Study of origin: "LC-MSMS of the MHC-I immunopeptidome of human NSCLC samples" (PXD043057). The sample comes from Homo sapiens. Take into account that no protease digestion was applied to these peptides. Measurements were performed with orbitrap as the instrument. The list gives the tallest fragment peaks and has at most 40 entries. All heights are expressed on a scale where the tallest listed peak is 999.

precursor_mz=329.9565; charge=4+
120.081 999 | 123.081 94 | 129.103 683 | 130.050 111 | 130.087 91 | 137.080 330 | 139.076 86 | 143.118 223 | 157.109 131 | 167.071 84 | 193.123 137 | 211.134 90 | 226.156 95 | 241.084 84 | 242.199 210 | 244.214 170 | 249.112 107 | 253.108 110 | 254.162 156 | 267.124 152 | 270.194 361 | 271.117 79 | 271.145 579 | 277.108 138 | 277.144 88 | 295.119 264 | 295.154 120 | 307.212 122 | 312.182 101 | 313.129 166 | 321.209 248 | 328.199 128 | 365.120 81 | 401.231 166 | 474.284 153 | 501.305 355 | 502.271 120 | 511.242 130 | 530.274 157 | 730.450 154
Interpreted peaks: 501.31 [y4], 730.45 [y6], 270.19 [b2], 474.28 [b4], 129.10 [y1-H2O], 130.09 [y1-NH3], 242.20 [a2], 120.08 [imm F]
Likeliest peptide: RLFGLTKPKEK [0.90]
Elemental formula: C61H105N17O15
Calculated mass: 1315.7976 Da
Backbone bonds with an ion: 4 of 10
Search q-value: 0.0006
Neutral mass: 1315.797 Da